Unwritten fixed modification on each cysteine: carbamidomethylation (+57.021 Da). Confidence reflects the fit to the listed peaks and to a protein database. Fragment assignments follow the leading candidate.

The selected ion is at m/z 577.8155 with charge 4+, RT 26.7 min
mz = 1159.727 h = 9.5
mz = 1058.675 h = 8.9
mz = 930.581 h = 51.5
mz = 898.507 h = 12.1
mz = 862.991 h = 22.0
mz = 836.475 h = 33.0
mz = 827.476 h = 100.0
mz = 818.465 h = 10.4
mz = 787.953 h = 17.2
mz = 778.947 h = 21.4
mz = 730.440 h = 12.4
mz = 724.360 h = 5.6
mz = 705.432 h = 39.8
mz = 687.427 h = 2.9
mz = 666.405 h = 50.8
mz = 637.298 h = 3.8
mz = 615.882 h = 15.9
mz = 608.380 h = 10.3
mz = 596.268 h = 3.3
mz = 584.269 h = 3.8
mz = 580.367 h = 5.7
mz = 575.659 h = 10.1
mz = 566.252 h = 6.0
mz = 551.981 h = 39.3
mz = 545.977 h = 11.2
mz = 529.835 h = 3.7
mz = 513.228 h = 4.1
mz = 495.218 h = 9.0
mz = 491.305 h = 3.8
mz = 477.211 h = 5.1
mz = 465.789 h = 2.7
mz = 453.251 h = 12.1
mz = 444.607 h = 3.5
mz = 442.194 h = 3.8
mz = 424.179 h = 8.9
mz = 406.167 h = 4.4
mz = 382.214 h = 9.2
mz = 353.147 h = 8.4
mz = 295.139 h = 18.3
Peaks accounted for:
ion	m/z
y_6	608.380
y_7 +P	705.432
y_9 +PK	930.581
y_9++	465.789
y_10 +K	1058.675
y_10++	529.835
y_11 +T	1159.727
y_11++	580.367
y_12++ +A	615.882
y_13++ +T	666.405
y_13+++	444.607
y_15++ +GA	730.440
y_16++ +D[Dehydrated]	778.947
y_17++ +P	827.476
y_17+++	551.981
y_18++ +A	862.991
y_18+++	575.659
y_19++ +A	898.507
b_5	442.194
b_6 +A	513.228
b_7 +A	584.269
y_17-H2O++	818.465
b_4-H2O	353.147
b_5-H2O	424.179
b_6-H2O	495.218
b_7-H2O	566.252
b_8-H2O	637.298
Suggested sequence: DSPAAAAAPD[Dehydrated]GATATKPKPPPIGPK
Certainty: 85%
Chemical formula: C103H166N28O32; Theoretical neutral mass: 2307.2223 Da; Matched intensity: 79%; Bond coverage: 13 of 24; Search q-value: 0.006; Neutral mass: 2307.233 Da; Stretches of unproven order: D1-A5, G11-A12, P17-K18, P20-K25

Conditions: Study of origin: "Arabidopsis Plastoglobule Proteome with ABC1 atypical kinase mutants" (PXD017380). organism=Arabidopsis thaliana. The sample: strain: Col-0; time: 2.5 weeks growth; medium: soil, 16 hour photoperiod. The peptides come from proteins digested with trypsin. The peptides were measured on Q Exactive.